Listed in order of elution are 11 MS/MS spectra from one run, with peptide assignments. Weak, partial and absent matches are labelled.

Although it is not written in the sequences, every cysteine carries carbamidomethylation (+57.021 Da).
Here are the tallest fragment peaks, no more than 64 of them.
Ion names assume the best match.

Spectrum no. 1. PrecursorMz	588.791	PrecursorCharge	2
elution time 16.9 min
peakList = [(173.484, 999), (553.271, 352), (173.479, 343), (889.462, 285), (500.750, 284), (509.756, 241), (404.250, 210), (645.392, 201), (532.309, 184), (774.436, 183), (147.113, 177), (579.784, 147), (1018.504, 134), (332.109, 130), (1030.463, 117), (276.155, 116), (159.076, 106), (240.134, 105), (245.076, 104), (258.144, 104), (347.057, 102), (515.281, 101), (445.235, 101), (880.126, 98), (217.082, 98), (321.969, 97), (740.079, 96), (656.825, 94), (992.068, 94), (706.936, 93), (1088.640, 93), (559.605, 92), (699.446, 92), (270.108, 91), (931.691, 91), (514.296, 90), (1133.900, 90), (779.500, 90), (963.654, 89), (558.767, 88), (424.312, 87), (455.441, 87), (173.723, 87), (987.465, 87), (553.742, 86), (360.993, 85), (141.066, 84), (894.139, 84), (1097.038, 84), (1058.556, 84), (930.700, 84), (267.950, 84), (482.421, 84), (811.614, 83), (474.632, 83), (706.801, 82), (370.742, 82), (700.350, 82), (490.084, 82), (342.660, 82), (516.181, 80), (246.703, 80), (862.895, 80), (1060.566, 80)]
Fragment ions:
ion	m/z
y1 +K	147.113
y2 +E	276.155
y3 +K	404.250
y4 +Q	532.309
y5 +L	645.392
y6 +E	774.436
y7 +D	889.462
y7++	445.235
y8 +E	1018.504
y8++	509.756
y9++ +S	553.271
b2 +AS	159.076
b9	1030.463
y2-H2O	258.144
y4-H2O	514.296
y4-NH3	515.281
y8-H2O++	500.750
b2-H2O	141.066
b3-H2O	270.108
precursor-H2O++	579.784
int(SED)	332.109
First choice: ASEDELQKEK
Certainty: very strong, 99%
Molecular formula: C48H81N13O21; From protein: malate dehydrogenase (NADP(+)) (NADP-mdh, Q9FNS5); Protein's organism: Chlamydomonas reinhardtii; Precursor neutral mass: 1175.567 Da; Residues the ladder does not order: none

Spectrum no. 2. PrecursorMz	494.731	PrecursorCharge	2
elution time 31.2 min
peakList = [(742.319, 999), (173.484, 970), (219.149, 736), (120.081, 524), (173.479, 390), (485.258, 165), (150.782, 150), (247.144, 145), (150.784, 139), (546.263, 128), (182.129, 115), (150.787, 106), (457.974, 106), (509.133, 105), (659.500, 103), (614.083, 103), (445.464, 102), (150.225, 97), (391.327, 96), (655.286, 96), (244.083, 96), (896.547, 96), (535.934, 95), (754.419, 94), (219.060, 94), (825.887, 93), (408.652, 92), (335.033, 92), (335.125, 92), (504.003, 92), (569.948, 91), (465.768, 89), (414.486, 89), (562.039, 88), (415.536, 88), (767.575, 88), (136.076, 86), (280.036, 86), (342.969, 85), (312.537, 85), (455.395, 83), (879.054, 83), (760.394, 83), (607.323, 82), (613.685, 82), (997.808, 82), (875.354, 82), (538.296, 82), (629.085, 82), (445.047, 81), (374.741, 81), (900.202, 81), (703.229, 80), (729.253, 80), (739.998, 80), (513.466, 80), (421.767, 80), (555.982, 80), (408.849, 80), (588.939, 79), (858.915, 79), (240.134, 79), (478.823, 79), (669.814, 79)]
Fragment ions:
ion	m/z
y5	655.286
y6 +S	742.319
b2 +FV	247.144
a2	219.149
imm F	120.081
imm Y	136.076
First choice: FVSGYCQK
Certainty: moderate, 80%
Precursor neutral mass: 987.447 Da

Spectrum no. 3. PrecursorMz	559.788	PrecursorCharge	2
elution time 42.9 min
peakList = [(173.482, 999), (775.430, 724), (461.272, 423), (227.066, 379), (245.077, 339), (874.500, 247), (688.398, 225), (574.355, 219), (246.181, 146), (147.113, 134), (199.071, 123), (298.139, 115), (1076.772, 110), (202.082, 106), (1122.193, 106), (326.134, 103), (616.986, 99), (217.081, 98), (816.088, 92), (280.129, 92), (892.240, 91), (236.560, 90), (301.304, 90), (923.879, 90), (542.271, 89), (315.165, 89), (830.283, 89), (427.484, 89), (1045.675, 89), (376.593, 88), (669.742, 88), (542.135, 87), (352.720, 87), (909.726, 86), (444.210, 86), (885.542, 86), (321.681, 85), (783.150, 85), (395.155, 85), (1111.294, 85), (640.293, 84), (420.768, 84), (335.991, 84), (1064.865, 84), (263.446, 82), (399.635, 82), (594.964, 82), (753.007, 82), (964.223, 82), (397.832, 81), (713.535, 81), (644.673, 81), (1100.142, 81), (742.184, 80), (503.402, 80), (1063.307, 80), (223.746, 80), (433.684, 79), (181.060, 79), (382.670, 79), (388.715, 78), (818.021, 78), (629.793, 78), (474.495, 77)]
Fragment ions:
ion	m/z
y1 +K	147.113
y2 +V	246.181
y4 +SQ	461.272
y5 +L	574.355
y6 +N	688.398
y7 +S	775.430
y8 +V	874.500
b2 +ED	245.077
b2-H2O	227.066
b3-H2O	326.134
b6-H2O	640.293
a2	217.081
int(SNL)	315.165
First choice: EDVSNLSQVK
Certainty: very strong, 99%
Molecular formula: C46H79N13O19; From protein: Pre-PUA domain-containing protein (CHLRE_50g761397v5, A0A2K3CMS4); Protein's organism: Chlamydomonas reinhardtii; Precursor neutral mass: 1117.561 Da; Residues the ladder does not order: E1-D2, S7-Q8

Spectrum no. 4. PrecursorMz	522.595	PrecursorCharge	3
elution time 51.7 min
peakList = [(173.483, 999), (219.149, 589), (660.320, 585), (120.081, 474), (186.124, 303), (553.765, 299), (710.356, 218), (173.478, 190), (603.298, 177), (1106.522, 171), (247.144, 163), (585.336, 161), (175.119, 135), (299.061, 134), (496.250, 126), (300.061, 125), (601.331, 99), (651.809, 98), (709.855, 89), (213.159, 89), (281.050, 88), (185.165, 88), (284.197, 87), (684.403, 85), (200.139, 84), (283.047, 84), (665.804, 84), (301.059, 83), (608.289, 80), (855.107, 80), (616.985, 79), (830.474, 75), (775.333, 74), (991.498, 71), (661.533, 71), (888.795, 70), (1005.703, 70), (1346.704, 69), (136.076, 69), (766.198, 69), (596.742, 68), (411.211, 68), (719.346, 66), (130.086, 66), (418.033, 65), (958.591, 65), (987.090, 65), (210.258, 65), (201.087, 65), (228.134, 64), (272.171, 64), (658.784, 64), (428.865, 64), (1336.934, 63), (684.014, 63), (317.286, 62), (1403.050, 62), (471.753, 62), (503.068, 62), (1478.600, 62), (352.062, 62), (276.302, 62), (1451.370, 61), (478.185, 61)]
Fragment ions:
ion	m/z
y9	991.498
y9++	496.250
y10 +D	1106.522
y10++	553.765
y11++ +V	603.298
y12++ +N	660.320
y13++ +V	709.855
b2 +FV	247.144
y1-NH3	130.086
y2-H2O	200.139
y12-NH3++	651.809
a2	219.149
imm F	120.081
imm Y	136.076
First choice: FVNVDYARPGDNAK
Certainty: strong, 90%
Molecular formula: C69H104N20O22; From protein: Nudix hydrolase domain-containing protein (CHLRE_16g658075v5, A0A2K3CTD0); Protein's organism: Chlamydomonas reinhardtii; Precursor neutral mass: 1564.763 Da; Residues the ladder does not order: Y6-K14

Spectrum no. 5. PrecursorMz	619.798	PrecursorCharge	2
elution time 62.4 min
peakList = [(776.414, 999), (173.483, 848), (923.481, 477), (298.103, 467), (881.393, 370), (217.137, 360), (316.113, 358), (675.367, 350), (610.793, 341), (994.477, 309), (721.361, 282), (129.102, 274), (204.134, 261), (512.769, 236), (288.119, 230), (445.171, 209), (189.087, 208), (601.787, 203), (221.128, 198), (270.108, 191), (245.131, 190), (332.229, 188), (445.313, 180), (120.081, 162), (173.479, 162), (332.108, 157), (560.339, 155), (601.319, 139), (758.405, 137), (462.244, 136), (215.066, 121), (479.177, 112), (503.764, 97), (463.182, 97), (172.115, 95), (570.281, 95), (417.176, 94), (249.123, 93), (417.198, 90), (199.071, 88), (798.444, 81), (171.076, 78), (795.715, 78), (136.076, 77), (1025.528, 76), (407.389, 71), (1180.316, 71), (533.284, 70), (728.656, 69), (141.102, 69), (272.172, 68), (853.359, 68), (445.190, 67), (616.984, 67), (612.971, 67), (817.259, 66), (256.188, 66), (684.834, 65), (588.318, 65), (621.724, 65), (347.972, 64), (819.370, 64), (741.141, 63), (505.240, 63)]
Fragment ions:
ion	m/z
y2 +GK	204.134
y3 +K	332.229
y4 +L	445.313
y5 +D	560.339
y6 +D	675.367
y7 +T	776.414
y8 +F	923.481
y8++	462.244
y9++ +T	512.769
y10++ +D	570.281
b2 +(ac)-GD	215.066
b3 +T	316.113
b4 +F	463.182
y1-H2O	129.102
y7-H2O	758.405
y9-H2O++	503.764
b3-H2O	298.103
b4-H2O	445.171
a3	288.119
precursor-H2O++	610.793
int(TF-CO)	221.128
int(TF)	249.123
int(TDD)	332.108
int(TDDL)	445.190
int(FTDD)	479.177
imm F	120.081
First choice: (ac)-GDTFTDDLKGK
Certainty: very strong, 99%
Molecular formula: C53H83N13O21; From protein: Lupus La protein (CHLRE_17g724200v5, A0A2K3CQH8); Protein's organism: Chlamydomonas reinhardtii; Precursor neutral mass: 1237.581 Da; Residues the ladder does not order: G10-K11

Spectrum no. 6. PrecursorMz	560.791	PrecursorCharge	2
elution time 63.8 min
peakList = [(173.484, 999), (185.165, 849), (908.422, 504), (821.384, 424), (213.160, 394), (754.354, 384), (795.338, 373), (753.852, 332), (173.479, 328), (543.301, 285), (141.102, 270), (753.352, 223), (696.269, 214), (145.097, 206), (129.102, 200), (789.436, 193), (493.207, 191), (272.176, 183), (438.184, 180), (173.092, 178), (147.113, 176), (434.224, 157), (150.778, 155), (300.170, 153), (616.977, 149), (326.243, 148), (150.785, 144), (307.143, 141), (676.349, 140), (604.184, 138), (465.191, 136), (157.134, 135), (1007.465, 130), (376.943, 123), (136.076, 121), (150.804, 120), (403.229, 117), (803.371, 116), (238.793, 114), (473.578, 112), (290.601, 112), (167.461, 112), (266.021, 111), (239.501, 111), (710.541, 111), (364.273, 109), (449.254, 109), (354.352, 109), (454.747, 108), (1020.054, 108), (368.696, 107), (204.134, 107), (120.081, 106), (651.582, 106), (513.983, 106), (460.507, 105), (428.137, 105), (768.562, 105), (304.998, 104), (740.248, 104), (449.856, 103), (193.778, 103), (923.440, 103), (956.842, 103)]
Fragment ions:
ion	m/z
y1 +K	147.113
y3 +CM	438.184
y5 +EE	696.269
y6 +V	795.338
y7 +I	908.422
b2 +VI	213.160
b3 +I	326.243
y1-H2O	129.102
a2	185.165
First choice: VIIVEECMK
Certainty: very strong, 99%
Molecular formula: C48H85N11O15S2; From protein: pyruvate dehydrogenase (acetyl-transferring) (CHLRE_03g194200v5, A0A2K3DYL5); Protein's organism: Chlamydomonas reinhardtii; Precursor neutral mass: 1119.567 Da; Residues the ladder does not order: V1-I2, C7-M8

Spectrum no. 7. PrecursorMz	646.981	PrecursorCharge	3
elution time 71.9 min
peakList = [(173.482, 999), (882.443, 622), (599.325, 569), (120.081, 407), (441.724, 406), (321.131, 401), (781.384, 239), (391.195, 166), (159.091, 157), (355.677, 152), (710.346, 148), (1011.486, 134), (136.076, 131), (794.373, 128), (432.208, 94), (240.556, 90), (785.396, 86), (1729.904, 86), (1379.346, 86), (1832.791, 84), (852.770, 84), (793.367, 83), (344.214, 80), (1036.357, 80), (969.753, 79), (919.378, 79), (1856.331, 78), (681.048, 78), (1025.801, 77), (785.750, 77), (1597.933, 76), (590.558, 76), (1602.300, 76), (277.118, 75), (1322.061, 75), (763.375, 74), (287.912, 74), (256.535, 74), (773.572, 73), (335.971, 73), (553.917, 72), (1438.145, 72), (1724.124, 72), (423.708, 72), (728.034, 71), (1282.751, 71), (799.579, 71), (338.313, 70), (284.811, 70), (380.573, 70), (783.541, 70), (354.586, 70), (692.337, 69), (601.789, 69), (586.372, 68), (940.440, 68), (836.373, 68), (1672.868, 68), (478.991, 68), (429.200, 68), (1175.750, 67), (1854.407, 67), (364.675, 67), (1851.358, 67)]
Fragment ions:
ion	m/z
y5	599.325
y7 +AD	785.396
y8 +P	882.443
y8++	441.724
y9 +E	1011.486
b7	710.346
b8 +A	781.384
b7-H2O	692.337
b8-H2O	763.375
imm F	120.081
First choice: QQDAPVAAFEPADPNNVR
Certainty: strong, 90%
Molecular formula: C83H127N25O29; From protein: Dynein axonemal assembly factor 10 (dnaaf10, A8J3F6); Protein's organism: Chlamydomonas reinhardtii; Precursor neutral mass: 1937.921 Da; Residues the ladder does not order: Q1-A7, A12-D13, P14-R18

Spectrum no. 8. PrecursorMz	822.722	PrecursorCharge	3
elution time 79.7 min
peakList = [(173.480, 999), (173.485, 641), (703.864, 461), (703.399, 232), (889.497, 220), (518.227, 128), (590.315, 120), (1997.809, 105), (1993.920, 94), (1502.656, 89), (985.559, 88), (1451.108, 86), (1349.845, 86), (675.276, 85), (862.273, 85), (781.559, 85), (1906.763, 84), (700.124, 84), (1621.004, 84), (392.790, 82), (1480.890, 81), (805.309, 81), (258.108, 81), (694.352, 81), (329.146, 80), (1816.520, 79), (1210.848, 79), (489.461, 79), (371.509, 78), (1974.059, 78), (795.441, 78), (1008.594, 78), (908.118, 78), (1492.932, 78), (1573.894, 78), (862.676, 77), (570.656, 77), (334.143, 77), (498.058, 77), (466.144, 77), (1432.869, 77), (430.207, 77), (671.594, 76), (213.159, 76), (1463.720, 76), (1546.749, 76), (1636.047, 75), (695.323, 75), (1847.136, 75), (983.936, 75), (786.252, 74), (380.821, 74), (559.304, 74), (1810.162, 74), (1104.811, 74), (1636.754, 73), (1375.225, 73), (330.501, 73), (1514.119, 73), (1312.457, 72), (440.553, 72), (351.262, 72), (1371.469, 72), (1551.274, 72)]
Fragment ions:
ion	m/z
y6	590.315
y7 +I	703.399
y9 +SV	889.497
y14++	703.864
b7	675.276
y11-H2O++	559.304
First choice: GESMQAAADAQPSSM(ox)VSVIGLDSAK
Certainty: weak, 60%
Precursor neutral mass: 2465.144 Da

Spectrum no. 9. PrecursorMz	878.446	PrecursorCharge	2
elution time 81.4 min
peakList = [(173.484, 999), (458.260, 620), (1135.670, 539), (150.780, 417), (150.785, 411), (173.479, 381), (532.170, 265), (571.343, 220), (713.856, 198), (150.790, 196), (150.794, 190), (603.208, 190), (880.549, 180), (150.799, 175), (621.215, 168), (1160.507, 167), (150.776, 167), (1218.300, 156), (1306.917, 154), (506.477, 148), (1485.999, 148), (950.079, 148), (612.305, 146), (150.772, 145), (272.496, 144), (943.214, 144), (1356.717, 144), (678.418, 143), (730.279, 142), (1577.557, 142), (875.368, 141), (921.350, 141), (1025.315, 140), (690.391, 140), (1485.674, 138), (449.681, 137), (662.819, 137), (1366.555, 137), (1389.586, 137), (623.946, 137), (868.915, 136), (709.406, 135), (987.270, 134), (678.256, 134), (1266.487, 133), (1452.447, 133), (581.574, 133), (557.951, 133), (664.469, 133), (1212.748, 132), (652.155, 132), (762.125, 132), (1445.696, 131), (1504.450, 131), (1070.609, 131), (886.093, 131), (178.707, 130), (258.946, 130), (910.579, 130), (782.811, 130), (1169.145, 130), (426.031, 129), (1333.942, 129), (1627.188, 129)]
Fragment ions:
ion	m/z
y4	458.260
y5 +L	571.343
y8 +PLV	880.549
y11 +PGT	1135.670
b6	621.215
b5-H2O	532.170
b6-H2O	603.208
First choice: ETGM(ox)DAPGTPLVLPVDK
Certainty: strong, 90%
Molecular formula: C76H126N18O27S; From protein: Glucosamine/galactosamine-6-phosphate isomerase domain-containing protein (CHLRE_08g370650v5, A0A2K3DH97); Protein's organism: Chlamydomonas reinhardtii; Precursor neutral mass: 1754.877 Da; Residues the ladder does not order: E1-A6, P7-T9, P10-V12, P14-K17

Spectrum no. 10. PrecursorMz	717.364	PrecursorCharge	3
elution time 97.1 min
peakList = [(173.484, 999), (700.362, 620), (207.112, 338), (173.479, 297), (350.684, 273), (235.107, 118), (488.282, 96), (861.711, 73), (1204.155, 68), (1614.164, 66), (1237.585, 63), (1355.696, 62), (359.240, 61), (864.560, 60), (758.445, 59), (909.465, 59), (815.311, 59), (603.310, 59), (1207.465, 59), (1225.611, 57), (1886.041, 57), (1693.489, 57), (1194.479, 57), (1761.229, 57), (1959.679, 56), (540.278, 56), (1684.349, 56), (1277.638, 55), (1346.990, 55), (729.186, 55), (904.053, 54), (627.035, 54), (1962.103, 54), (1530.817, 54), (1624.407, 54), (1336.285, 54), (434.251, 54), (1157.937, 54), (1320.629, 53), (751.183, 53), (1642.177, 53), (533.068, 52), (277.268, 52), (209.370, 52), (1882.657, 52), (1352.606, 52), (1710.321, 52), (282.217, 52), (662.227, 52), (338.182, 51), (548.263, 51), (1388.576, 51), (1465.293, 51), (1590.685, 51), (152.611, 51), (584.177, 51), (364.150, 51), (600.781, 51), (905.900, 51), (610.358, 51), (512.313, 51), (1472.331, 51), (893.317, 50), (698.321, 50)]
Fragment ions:
ion	m/z
y3 +AIR	359.240
y4 +E	488.282
y5 +D	603.310
y6 +P	700.362
y6++	350.684
y11	1277.638
b2 +SF	235.107
a2	207.112
int(THV)	338.182
int(TFD)	364.150
First choice: SFVTTTHVTFDTLPDEAIR
Certainty: strong, 90%
Molecular formula: C96H148N24O32; From protein: Maf-like protein (CHLRE_05g243451v5, A0A2K3DSC0); Protein's organism: Chlamydomonas reinhardtii; Precursor neutral mass: 2149.070 Da; Residues the ladder does not order: S1-F2, V3-V8, T9-L13, A17-R19

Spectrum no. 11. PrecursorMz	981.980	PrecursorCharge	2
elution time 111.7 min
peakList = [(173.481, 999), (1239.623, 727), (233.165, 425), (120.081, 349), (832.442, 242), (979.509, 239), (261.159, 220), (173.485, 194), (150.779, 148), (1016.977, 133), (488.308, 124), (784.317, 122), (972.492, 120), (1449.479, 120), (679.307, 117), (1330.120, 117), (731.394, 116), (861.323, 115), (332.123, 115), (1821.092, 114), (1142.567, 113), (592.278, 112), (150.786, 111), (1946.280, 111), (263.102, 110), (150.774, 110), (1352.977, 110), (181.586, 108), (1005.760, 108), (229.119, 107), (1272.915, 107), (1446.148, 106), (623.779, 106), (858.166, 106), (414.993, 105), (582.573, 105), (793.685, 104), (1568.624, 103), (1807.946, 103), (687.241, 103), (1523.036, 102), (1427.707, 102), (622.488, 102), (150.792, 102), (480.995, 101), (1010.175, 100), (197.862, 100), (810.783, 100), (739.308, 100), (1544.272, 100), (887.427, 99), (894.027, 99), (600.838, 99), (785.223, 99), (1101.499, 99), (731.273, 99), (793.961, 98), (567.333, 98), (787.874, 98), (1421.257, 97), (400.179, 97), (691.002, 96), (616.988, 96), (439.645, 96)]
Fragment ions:
ion	m/z
y4	488.308
y6 +NE	731.394
y7 +T	832.442
y8 +F	979.509
y9 +Y	1142.567
y10 +P	1239.623
b2 +FL	261.159
b5-H2O	592.278
a2	233.165
imm F	120.081
First choice: FLFDSNPYFTNEVLEK
Certainty: strong, 90%
Molecular formula: C93H131N19O28; From protein: Uncharacterized protein (CHLRE_09g416350v5, A8J513); Protein's organism: Chlamydomonas reinhardtii; Precursor neutral mass: 1961.945 Da; Residues the ladder does not order: F1-L2, F3-N6, N11-E12, V13-K16

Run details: Organism of origin: Chlamydomonas reinhardtii. Protease used: trypsin. Spectra were recorded on Orbitrap Fusion using HCD fragmentation.